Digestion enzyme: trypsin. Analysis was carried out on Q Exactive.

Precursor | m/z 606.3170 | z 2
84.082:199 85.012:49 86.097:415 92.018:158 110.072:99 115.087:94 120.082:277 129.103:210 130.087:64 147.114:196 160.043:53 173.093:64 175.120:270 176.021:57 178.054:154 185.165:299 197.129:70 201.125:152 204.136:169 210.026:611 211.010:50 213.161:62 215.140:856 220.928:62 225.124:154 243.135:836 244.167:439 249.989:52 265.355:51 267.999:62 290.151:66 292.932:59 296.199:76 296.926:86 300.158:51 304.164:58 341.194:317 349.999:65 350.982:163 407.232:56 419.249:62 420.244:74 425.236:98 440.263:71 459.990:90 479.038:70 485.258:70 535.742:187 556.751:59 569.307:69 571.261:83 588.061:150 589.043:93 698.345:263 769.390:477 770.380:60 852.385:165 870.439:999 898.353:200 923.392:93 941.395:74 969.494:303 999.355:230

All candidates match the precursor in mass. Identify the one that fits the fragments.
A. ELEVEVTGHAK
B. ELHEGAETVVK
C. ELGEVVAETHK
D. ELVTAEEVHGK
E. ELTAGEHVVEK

Selected: D, ELVTAEEVHGK. Matched b and y fragment ions: 4 for A, 4 for B, 5 for C, 11 for D and 4 for E.

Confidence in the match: secure, 99%
What each peak is: 84.082 -> immonium K-NH3 | 86.097 -> immonium L/I | 110.072 -> immonium H | 129.103 -> y1-H2O | 130.087 -> y1-NH3 | 147.114 -> y1 | 173.093 -> internal TA | 185.165 -> internal LV-CO | 201.125 -> internal VT | 204.136 -> y2 | 213.161 -> internal LV | 215.140 -> a2 | 225.124 -> b2-H2O | 243.135 -> b2 | 341.194 -> y3 | 425.236 -> b4-H2O | 440.263 -> y4 | 485.258 -> y9++ | 569.307 -> y5 | 698.345 -> y6 | 769.390 -> y7 | 870.439 -> y8 | 969.494 -> y9